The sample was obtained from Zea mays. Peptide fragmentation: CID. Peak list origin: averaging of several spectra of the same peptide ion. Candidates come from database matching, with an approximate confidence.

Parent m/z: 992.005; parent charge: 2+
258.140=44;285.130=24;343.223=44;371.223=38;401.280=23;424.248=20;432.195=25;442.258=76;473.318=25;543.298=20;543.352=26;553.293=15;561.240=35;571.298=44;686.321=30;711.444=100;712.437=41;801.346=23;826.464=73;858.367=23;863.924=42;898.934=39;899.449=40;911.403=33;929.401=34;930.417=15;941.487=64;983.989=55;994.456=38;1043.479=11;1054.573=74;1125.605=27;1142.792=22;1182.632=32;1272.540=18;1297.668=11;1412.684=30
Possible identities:
- SVALAEDDGALDDPAAALLR, probability 99%
Intensity explained: 79%
Stretches of unproven order: S1-V2, P14-A15, L18-R20
Peak annotations: y7 at 711.444 | b5 at 442.258 | y10 at 1054.573 | y8 at 826.464 | y9 at 941.487 | b6 at 571.298 | b3 at 258.140 | a4 at 343.223 | y7 iso1 at 712.437 | y18^2 iso1 at 899.449 | y18^2 at 898.934 | b4 at 371.223 | b10 at 929.401 | b10-H2O at 911.403 | y12 at 1182.632 | b7 at 686.321 | y14 at 1412.684 | y11 at 1125.605 | y5 at 543.352 | b8 at 801.346 | b9 at 858.367 | y3 at 401.280 | a6 at 543.298 | b5-H2O at 424.248 | b13 at 1272.540 | b10 iso1 at 930.417 | b6-H2O at 553.293 | y13 at 1297.668